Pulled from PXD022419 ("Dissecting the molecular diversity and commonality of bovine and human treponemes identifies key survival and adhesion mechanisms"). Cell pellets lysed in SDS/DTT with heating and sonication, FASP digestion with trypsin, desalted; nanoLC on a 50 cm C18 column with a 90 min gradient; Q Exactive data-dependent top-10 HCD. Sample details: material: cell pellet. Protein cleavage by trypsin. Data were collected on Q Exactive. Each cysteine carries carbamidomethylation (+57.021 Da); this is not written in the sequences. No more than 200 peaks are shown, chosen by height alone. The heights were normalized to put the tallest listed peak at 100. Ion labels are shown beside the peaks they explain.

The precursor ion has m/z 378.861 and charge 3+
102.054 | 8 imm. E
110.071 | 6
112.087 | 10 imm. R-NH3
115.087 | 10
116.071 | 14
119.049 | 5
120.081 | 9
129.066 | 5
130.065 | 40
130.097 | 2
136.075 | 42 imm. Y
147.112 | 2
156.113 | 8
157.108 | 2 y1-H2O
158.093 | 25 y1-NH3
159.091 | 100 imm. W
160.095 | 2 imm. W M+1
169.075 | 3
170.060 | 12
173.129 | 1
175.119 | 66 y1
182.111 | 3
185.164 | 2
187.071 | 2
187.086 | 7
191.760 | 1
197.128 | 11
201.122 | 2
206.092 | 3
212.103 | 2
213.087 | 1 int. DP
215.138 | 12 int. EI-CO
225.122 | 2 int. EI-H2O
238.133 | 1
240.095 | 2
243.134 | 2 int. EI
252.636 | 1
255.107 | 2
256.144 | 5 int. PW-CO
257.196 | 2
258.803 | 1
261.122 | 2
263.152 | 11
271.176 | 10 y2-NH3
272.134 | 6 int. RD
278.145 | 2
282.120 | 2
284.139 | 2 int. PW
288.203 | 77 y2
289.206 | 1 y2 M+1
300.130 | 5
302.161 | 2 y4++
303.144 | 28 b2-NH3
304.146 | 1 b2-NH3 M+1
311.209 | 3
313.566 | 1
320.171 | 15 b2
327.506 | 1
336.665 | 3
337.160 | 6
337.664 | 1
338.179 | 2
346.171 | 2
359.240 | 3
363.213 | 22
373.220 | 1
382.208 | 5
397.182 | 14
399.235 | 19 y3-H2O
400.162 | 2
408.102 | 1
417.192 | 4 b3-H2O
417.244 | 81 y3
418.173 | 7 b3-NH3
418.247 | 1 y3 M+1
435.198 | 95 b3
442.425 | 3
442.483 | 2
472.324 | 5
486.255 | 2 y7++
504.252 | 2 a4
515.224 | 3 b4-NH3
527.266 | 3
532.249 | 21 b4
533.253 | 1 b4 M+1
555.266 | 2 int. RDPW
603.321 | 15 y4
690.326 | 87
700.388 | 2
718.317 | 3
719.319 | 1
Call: YRDPWEIR (prob. 99%)
Chemical formula: C52H75N15O14; Bond coverage: 7 of 7; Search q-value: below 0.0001; From protein: Alpha-1,4 glucan phosphorylase (HMPREF9195_00355, A0AA87NN68); Residues: 166-173; Precursor neutral mass: 1133.561 Da